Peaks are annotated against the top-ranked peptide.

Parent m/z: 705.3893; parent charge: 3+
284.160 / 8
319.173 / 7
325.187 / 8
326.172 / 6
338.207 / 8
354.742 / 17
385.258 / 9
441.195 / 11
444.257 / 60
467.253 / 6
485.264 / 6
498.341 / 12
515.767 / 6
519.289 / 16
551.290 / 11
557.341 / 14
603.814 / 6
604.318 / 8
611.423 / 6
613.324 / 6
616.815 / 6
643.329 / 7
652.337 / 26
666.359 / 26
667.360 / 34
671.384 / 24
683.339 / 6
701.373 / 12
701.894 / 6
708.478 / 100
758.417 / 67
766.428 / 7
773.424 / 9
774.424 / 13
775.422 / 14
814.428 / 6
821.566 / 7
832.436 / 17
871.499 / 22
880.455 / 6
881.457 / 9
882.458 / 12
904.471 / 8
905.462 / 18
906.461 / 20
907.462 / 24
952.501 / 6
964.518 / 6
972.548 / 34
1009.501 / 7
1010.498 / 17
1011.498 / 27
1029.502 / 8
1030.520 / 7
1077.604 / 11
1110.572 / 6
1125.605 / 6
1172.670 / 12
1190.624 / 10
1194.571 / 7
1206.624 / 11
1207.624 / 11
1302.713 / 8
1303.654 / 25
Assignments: int NLP 325.187, b3-H2O 338.207, y4 444.257, b4-H2O 467.253, b4 485.264, y5 557.341, y6 671.384, y7 758.417, b7 814.428, y8 871.499, y9 972.548, b9-H2O 1011.498, b9 1029.502, y11 1172.670
Peptide call: ELLEESLQSLTLSNLPATR
ID confidence: 0.90
PTMs: none
Molecular formula: C91H156N24O33
Calculated monoisotopic mass: 2113.1267 Da
Matched intensity: 31%
Protein's organism: Myxococcus xanthus
Order not fixed by the main ion series: E1-E4, E5-L7, P16-R19

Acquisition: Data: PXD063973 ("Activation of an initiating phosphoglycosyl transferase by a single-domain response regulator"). Taxonomy: Myxococcus xanthus DK 1622. Recorded for this sample: strain: DK1622 background; material: cells. Protein digestion was performed with trypsin. Instrument: Orbitrap Exploris 480, HCD.